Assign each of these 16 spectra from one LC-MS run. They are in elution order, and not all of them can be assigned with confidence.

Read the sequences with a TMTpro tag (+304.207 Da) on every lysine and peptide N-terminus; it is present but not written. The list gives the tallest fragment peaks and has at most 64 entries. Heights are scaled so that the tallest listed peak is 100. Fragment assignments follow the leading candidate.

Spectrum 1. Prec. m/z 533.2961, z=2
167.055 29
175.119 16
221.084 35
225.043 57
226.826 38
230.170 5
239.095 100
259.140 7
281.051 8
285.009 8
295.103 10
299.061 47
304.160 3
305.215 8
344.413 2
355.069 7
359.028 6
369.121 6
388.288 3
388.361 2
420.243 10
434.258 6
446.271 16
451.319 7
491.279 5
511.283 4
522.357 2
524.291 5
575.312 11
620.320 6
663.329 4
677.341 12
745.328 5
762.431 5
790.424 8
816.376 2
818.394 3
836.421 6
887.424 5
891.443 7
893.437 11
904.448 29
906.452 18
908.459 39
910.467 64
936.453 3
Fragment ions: 175.119 [y1 +R], 446.271 [y4 +GLT], 575.312 [y5 +E], 491.279 [b2 +GE], 620.320 [b3 +E], 677.341 [b4 +G], 790.424 [b5 +L], 259.140 [y2-NH3], 762.431 [a5], 524.291 [p-H2O++], 305.215 [cleaved tag]
Peptide: GEEGLTR
Confidence in the match: 75%
Close rivals: none close
Observed mass: 1064.578 Da

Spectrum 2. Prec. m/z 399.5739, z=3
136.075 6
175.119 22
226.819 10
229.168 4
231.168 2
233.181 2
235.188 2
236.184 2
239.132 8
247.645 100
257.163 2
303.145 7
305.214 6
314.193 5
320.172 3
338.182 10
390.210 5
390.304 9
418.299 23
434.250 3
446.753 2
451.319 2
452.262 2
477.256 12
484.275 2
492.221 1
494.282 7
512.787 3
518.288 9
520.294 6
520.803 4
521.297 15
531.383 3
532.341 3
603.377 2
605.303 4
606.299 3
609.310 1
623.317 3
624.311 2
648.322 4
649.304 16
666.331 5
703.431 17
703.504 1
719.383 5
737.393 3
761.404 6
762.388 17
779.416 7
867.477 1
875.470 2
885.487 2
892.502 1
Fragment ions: 175.119 [y1 +R], 494.282 [y3 +YR], 247.645 [y3++], 609.310 [y4 +D], 666.331 [y5 +G], 779.416 [y6 +I], 390.210 [y6++], 418.299 [b1 +I], 531.383 [b2 +I], 703.431 [b4 +GD], 314.193 [y2-NH3], 477.256 [y3-NH3], 239.132 [y3-NH3++], 648.322 [y5-H2O], 649.304 [y5-NH3], 761.404 [y6-H2O], 762.388 [y6-NH3], 390.304 [a1], 320.172 [int YR], 492.221 [int GDYR], 136.075 [Imm-Y], 305.214 [cleaved tag]
Peptide: IIGDYRR
Confidence in the match: 99%
Close rivals: none close
Modified residues: only the fixed ones; Precursor error: +0.1 ppm; Bonds covered: 5 of 6; Observed mass: 1195.700 Da; Order taken from the database: Y5-R6

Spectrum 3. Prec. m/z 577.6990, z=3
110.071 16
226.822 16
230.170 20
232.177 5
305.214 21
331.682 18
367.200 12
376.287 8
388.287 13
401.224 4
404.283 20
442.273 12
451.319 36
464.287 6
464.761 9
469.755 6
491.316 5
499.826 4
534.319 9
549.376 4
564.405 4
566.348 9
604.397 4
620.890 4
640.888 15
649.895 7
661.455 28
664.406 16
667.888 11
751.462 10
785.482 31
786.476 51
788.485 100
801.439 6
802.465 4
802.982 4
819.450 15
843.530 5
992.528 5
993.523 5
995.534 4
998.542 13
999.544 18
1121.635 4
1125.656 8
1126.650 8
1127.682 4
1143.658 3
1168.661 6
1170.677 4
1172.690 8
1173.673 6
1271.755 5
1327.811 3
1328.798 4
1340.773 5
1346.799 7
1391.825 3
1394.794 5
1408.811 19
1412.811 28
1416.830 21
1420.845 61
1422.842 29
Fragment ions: 451.319 [y1 +K], 566.348 [y2 +D], 499.826 [y3++ +K], 1127.682 [y4 +E], 620.890 [y5++ +L], 1327.811 [y6 +S], 664.406 [y6++], 404.283 [b1 +V], 491.316 [b2 +S], 604.397 [b3 +L], 640.888 [b6++ +EKD], 376.287 [a1], 305.214 [cleaved tag]
Peptide: VSLEKDK
Confidence in the match: 90%
Close rivals: none close
Modified residues: only the fixed ones; Precursor error: -0.5 ppm; Bonds covered: 6 of 6; Observed mass: 1730.075 Da; Order taken from the database: none

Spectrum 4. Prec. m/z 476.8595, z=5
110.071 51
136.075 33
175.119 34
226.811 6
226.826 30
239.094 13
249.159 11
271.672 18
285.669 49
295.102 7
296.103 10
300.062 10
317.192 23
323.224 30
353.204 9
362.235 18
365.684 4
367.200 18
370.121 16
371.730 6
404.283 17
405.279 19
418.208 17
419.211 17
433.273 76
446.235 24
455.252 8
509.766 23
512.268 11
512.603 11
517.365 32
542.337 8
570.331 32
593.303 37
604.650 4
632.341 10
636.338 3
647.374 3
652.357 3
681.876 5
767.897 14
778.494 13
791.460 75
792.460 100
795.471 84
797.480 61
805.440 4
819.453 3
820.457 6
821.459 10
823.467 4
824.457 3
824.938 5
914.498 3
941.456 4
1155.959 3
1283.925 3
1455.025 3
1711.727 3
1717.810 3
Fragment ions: 175.119 [y1 +R], 433.273 [b1 +Q], 570.331 [b2 +H], 285.669 [b2++], 367.200 [b3++ +Y], 632.341 [b8++], 405.279 [a1], 542.337 [a2], 110.071 [Imm-H], 136.075 [Imm-Y]
Peptide: QHYFLVNGDRQVTETLR
Confidence in the match: 50%
Close rivals: none close
Observed mass: 2379.261 Da

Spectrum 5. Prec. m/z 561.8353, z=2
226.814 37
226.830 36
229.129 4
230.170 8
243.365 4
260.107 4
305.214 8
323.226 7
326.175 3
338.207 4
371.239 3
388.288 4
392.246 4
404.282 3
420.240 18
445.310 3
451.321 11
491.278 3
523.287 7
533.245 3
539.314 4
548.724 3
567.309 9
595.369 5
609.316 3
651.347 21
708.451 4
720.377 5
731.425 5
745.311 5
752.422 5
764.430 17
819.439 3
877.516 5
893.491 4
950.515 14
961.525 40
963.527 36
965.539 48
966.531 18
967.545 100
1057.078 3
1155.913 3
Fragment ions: 731.425 [y6], 392.246 [b1 +S], 523.287 [b2 +M], 651.347 [b3 +Q], 764.430 [b4 +L], 877.516 [b5 +L], 229.129 [y2-NH3], 305.214 [cleaved tag]
Peptide: SMQLLAR
Confidence in the match: 80%
Close rivals: none close
Observed mass: 1121.656 Da

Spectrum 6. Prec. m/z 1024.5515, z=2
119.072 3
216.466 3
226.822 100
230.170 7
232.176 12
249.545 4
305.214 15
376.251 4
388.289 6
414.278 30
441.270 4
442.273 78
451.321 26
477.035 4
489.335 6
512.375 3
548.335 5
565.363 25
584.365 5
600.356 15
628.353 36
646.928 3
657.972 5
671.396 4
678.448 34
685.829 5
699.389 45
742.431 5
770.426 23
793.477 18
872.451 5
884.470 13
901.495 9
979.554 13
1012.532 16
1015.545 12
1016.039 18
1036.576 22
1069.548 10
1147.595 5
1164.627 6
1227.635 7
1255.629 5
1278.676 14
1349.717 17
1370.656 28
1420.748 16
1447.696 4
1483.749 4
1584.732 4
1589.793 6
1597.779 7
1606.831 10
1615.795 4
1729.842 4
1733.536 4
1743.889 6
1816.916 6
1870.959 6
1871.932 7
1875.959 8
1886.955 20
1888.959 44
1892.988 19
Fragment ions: 451.321 [y1 +K], 565.363 [y2 +N], 678.448 [y3 +L], 793.477 [y4 +D], 979.554 [y5 +W], 1036.576 [y6 +G], 1164.627 [y7 +Q], 1278.676 [y8 +N], 1349.717 [y9 +A], 1420.748 [y10 +A], 1606.831 [y11 +W], 442.273 [b1 +H], 628.353 [b2 +W], 699.389 [b3 +A], 770.426 [b4 +A], 884.470 [b5 +N], 1012.532 [b6 +Q], 1069.548 [b7 +G], 1255.629 [b8 +W], 1370.656 [b9 +D], 685.829 [b9++], 1483.749 [b10 +L], 1597.779 [b11 +N], 548.335 [y2-NH3], 1589.793 [y11-NH3], 414.278 [a1], 600.356 [a2], 671.396 [a3], 742.431 [a4], 1227.635 [a8], 1015.545 [p-H2O++], 1016.039 [p-NH3++], 305.214 [cleaved tag]
Peptide: HWAANQGWDLNK
Confidence in the match: 99%
Close rivals: none close
Modified residues: only the fixed ones; Precursor error: -0.0 ppm; Bonds covered: 11 of 11; Observed mass: 2047.088 Da; Order taken from the database: none

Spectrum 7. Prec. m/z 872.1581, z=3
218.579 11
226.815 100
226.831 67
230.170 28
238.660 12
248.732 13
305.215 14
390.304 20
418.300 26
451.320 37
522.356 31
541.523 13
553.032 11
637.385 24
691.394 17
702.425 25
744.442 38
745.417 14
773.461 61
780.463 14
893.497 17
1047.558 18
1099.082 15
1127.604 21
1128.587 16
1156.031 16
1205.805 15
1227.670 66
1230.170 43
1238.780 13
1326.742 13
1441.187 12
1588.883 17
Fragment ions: 451.320 [y1 +K], 522.356 [y2 +A], 637.385 [y3 +D], 744.442 [y8++], 1099.082 [y15++], 418.300 [b1 +I], 691.394 [b4 +GTD], 893.497 [b6 +TT], 1127.604 [b8 +YA], 390.304 [a1], 305.215 [cleaved tag]
Peptide: IGTDTTYAPFSSKDAK
Confidence in the match: 90%
Close rivals: none close
Modified residues: only the fixed ones; Precursor error: +2.0 ppm; Bonds covered: 7 of 15; Observed mass: 2613.452 Da; Order taken from the database: G2-D4, Y7-A8, P9-K13

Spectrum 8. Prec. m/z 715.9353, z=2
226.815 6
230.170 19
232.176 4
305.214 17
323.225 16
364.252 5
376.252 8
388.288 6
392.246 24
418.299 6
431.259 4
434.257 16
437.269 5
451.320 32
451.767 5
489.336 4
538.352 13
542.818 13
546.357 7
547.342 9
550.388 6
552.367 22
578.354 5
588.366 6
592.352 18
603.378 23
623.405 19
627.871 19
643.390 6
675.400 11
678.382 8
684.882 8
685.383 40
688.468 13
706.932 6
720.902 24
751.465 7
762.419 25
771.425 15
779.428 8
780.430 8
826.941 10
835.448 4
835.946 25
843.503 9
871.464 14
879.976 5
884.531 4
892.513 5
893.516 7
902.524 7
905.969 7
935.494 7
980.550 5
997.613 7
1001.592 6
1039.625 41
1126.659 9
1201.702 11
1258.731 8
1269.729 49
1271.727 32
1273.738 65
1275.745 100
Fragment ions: 643.390 [y7], 843.503 [y9 +SI], 1039.625 [y11 +PV], 392.246 [b1 +S], 588.366 [b3 +PV], 675.400 [b4 +S], 902.524 [b7 +IGG], 1001.592 [b8 +V], 364.252 [a1], 706.932 [p-H2O++], 305.214 [cleaved tag]
Peptide: SPVSIGGVVVGR
Confidence in the match: 90%
Close rivals: none close
Modified residues: only the fixed ones; Precursor error: -1.2 ppm; Bonds covered: 6 of 11; Observed mass: 1429.856 Da; Order taken from the database: P2-V3, V9-R12

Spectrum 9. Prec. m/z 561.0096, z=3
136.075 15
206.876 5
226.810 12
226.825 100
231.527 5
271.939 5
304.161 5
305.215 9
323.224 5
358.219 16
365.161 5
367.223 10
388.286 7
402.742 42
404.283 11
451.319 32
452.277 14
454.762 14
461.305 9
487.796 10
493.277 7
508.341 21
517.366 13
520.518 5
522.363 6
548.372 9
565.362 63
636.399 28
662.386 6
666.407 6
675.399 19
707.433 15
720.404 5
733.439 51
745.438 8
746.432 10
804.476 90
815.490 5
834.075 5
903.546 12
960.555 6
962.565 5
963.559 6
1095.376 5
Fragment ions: 451.319 [y1 +K], 508.341 [y2 +G], 565.362 [y3 +G], 636.399 [y4 +A], 707.433 [y5 +A], 404.283 [b1 +V], 517.366 [b2 +I], 733.439 [b4 +SE], 804.476 [b5 +A], 903.546 [b6 +V], 305.215 [cleaved tag]
Peptide: VISEAVAAAGGK
Confidence in the match: 99%
Close rivals: none close
Modified residues: only the fixed ones; Precursor error: +0.2 ppm; Bonds covered: 10 of 11; Observed mass: 1680.007 Da; Order taken from the database: S3-E4

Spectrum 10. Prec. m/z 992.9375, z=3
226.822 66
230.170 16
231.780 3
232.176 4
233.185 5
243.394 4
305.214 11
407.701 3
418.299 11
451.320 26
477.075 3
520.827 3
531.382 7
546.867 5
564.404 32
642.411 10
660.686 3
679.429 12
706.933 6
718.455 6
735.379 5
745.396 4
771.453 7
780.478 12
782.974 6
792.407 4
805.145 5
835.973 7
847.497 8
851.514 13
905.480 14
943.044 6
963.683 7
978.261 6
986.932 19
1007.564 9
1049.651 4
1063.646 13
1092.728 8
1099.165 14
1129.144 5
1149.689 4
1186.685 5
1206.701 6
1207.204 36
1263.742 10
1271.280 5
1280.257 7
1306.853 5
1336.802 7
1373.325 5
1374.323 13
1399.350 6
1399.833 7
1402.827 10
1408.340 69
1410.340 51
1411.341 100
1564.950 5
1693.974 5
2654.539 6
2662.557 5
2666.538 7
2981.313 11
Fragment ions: 451.320 [y1 +K], 564.404 [y2 +I], 679.429 [y3 +D], 780.478 [y4 +T], 851.514 [y5 +A], 642.411 [y6++ +K], 706.933 [y7++ +E], 771.453 [y8++ +E], 835.973 [y9++ +E], 943.044 [y11++ +TL], 1007.564 [y12++ +E], 1280.257 [y14++ +LK], 418.299 [b1 +L], 531.382 [b2 +L], 963.683 [b3 +K], 1092.728 [b4 +E], 546.867 [b4++], 1306.853 [b6 +TL], 718.455 [b7++ +E], 1564.950 [b8 +E], 782.974 [b8++], 1693.974 [b9 +E], 847.497 [b9++], 1063.646 [b10++ +K], 1099.165 [b11++ +A], 1149.689 [b12++ +T], 1207.204 [b13++ +D], 1263.742 [b14++ +I], 986.932 [p-H2O+++], 305.214 [cleaved tag]
Peptide: LLKETLEEEKATDIK
Confidence in the match: 99%
Close rivals: none close
Modified residues: only the fixed ones; Precursor error: +0.2 ppm; Bonds covered: 13 of 14; Observed mass: 2975.791 Da; Order taken from the database: T5-L6

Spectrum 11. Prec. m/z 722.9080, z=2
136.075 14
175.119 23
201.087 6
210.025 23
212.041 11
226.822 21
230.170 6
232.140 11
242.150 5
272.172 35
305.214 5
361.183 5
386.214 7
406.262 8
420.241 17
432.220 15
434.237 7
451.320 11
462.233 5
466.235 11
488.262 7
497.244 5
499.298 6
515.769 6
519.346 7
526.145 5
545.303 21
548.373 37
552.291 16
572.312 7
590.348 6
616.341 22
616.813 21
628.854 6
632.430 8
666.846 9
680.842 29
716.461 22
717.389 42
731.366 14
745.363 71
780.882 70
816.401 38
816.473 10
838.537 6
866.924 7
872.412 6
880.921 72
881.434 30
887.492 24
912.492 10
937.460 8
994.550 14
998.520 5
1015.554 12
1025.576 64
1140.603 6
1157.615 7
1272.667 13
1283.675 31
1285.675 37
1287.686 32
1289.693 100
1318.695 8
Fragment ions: 175.119 [y1 +R], 912.492 [y7], 1025.576 [y8 +I], 420.241 [b1 +D], 590.348 [b3 +IG], 994.550 [b6 +QYI], 1157.615 [b7 +Y], 434.237 [y3-NH3], 136.075 [Imm-Y], 305.214 [cleaved tag]
Peptide: DIGQYIYLR
Confidence in the match: 55%
Close rivals: DIGQYLYLR 30%
Observed mass: 1443.801 Da
Likely interfering peptide: ERQEQQEQEAAELQAVTAIAEGR/4 at m/z 722.87, with 232.140 [y2], 361.183 [y3], 432.220 [y4], 545.303 [y5], 616.341 [y6], 717.389 [y7], 887.492 [y9], 1015.554 [y10]

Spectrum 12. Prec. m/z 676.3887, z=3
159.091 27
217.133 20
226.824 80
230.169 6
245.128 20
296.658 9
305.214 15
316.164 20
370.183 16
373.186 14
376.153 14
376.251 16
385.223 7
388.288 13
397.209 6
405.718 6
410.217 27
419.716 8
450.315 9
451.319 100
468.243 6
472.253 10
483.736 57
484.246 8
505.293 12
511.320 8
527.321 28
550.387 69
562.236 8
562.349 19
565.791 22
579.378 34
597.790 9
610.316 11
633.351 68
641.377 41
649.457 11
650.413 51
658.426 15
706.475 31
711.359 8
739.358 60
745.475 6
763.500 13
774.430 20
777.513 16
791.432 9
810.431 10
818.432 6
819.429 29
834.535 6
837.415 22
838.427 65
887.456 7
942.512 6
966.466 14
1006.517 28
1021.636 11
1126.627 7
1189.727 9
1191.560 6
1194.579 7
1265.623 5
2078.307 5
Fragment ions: 451.319 [y1 +K], 550.387 [y2 +V], 649.457 [y3 +V], 706.475 [y4 +G], 777.513 [y5 +A], 1021.636 [y7 +PF], 511.320 [y7++], 1189.727 [y9 +PA], 376.251 [b1 +A], 610.316 [b3 +SM[Oxidation]], 739.358 [b4 +E], 838.427 [b5 +V], 1006.517 [b7 +PA], 774.430 [y12-NH3++], 942.512 [b7-CH4SO], 810.431 [a5], 316.164 [int APF], 373.186 [int PFAG], 376.153 [int M[Oxidation]EV], 397.209 [int EVPA], 472.253 [int PFAGV], 305.214 [cleaved tag]
Peptide: ASM[Oxidation]EVPAPFAGVVK
Confidence in the match: 99%
Close rivals: none close
Modified residues: oxidation on M3; Precursor error: +1.2 ppm; Bonds covered: 10 of 13; Observed mass: 2026.144 Da; Order taken from the database: S2-M3, P6-A7, P8-F9
Likely interfering peptide: AEQWM[Oxidation]LDALAQK/3 at m/z 676.71, with 505.293 [b2], 579.378 [y2], 633.351 [b3], 650.413 [y3], 763.500 [y4], 819.429 [b4], 834.535 [y5], 966.466 [b5], 1194.579 [b7]

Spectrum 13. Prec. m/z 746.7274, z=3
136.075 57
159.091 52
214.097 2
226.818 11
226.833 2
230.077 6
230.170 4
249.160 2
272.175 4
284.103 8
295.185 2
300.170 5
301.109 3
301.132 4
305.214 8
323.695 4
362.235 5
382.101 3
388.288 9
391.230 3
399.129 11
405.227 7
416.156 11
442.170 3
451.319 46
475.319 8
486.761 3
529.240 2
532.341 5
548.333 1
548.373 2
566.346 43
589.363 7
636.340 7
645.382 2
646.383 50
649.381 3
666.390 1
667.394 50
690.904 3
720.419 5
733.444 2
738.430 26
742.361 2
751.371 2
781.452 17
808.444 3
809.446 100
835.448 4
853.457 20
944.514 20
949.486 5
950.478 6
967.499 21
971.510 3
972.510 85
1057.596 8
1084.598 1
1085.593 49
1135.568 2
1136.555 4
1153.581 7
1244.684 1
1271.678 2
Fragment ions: 451.319 [y1 +K], 566.346 [y2 +D], 667.394 [y3 +T], 738.430 [y4 +A], 853.457 [y5 +D], 967.499 [y6 +N], 1153.581 [y7 +W], 362.235 [b1 +G], 475.319 [b2 +L], 532.341 [b3 +G], 589.363 [b4 +G], 646.383 [b5 +G], 809.446 [b6 +Y], 972.510 [b7 +Y], 1085.593 [b8 +L], 1271.678 [b9 +W], 548.333 [y2-H2O], 649.381 [y3-H2O], 720.419 [y4-H2O], 835.448 [y5-H2O], 949.486 [y6-H2O], 950.478 [y6-NH3], 1135.568 [y7-H2O], 1136.555 [y7-NH3], 781.452 [a6], 944.514 [a7], 1057.596 [a8], 230.077 [int ND], 272.175 [int LW-CO], 300.170 [int LW], 416.156 [int WND], 529.240 [int LWND], 136.075 [Imm-Y], 159.091 [Imm-W], 305.214 [cleaved tag]
Peptide: GLGGGYYLWNDATDK
Confidence in the match: 99%
Close rivals: none close
Modified residues: only the fixed ones; Precursor error: -0.4 ppm; Bonds covered: 14 of 14; Observed mass: 2237.160 Da; Order taken from the database: none

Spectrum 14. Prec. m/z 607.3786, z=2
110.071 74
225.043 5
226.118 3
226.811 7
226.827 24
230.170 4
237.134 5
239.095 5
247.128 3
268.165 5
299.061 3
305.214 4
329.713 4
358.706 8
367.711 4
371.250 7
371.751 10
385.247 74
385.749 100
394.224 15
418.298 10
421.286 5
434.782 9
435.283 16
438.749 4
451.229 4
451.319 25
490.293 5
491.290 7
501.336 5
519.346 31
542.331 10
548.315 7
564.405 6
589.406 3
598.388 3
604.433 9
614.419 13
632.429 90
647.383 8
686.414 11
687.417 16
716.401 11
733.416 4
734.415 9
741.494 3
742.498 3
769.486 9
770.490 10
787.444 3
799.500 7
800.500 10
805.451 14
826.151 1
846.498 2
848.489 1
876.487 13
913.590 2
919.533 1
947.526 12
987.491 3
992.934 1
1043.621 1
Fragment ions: 247.128 [y2 +DI], 418.298 [b1 +L], 519.346 [b2 +T], 632.429 [b3 +I], 769.486 [b4 +H], 385.247 [b4++], 434.782 [b5++ +V], 501.336 [b2-H2O], 614.419 [b3-H2O], 604.433 [a3], 741.494 [a4], 237.134 [int HV], 451.229 [int HVVD], 110.071 [Imm-H], 305.214 [cleaved tag]
Peptide: LTIHVVDI
Confidence in the match: 60%
Close rivals: none close
Observed mass: 1212.743 Da

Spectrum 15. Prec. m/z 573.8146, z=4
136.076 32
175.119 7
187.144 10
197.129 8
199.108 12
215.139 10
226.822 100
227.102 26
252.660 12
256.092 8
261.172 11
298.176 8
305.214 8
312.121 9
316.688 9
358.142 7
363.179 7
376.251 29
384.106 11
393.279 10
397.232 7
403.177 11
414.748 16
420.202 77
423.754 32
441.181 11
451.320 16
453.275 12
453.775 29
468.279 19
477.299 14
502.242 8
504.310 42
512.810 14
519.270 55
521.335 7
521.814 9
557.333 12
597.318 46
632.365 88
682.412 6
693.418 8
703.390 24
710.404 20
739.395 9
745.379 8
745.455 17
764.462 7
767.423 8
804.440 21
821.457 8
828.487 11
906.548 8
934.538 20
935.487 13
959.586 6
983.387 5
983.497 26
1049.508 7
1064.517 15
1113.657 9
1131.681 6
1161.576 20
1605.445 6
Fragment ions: 175.119 [y1 +R], 363.179 [y3 +GM], 420.202 [y4 +G], 519.270 [y5 +V], 703.390 [y7 +AL], 804.440 [y8 +T], 935.487 [y9 +M], 1064.517 [y10 +E], 1161.576 [y11 +P], 376.251 [b1 +A], 504.310 [b2 +Q], 632.365 [b3 +Q], 745.455 [b4 +L], 959.586 [b6 +TL], 1131.681 [b8 +TA], 403.177 [y4-NH3], 502.242 [y5-NH3], 828.487 [b5-H2O], 1113.657 [b8-H2O], 187.144 [int LT-CO], 197.129 [int LT-H2O], 199.108 [int PE-CO], 215.139 [int LT], 227.102 [int PE], 358.142 [int PEM], 305.214 [cleaved tag]
Peptide: AQQLTLTAPEMTALVGGMR
Confidence in the match: 99%
Close rivals: none close
Modified residues: only the fixed ones; Precursor error: -0.4 ppm; Bonds covered: 14 of 18; Observed mass: 2291.229 Da; Order taken from the database: T5-L6, T7-A8, A13-L14, G17-M18

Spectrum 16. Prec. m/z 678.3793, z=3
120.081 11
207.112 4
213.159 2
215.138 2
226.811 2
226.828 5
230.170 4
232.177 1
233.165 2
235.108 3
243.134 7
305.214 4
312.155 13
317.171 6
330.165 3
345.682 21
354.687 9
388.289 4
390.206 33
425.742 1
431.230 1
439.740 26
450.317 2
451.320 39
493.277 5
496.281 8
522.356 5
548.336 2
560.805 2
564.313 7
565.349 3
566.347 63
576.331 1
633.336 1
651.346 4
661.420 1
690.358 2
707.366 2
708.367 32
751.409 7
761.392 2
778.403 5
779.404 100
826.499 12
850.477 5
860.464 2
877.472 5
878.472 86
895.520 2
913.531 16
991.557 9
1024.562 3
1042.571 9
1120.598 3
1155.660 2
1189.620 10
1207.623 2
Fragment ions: 451.320 [y1 +K], 566.347 [y2 +D], 826.499 [y4 +FL], 913.531 [y5 +S], 1042.571 [y6 +E], 1155.660 [y7 +I], 493.277 [b2 +GM], 564.313 [b3 +A], 651.346 [b4 +S], 708.367 [b5 +G], 779.404 [b6 +A], 878.472 [b7 +V], 991.557 [b8 +I], 1120.598 [b9 +E], 1207.623 [b10 +S], 548.336 [y2-H2O], 661.420 [y3-H2O], 895.520 [y5-H2O], 1024.562 [y6-H2O], 633.336 [b4-H2O], 690.358 [b5-H2O], 761.392 [b6-H2O], 860.464 [b7-H2O], 1189.620 [b10-H2O], 751.409 [a6], 850.477 [a7], 207.112 [int SF-CO], 213.159 [int VI], 215.138 [int IE-CO], 235.108 [int SF], 243.134 [int IE], 312.155 [int IES-H2O], 330.165 [int IES], 120.081 [Imm-F], 305.214 [cleaved tag]
Peptide: GMASGAVIESFLDK
Confidence in the match: 99%
Close rivals: none close
Modified residues: only the fixed ones; Precursor error: +0.0 ppm; Bonds covered: 11 of 13; Observed mass: 2032.116 Da; Order taken from the database: G1-M2, F11-L12

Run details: The digestion used trypsin. The instrument used was Orbitrap Fusion Lumos.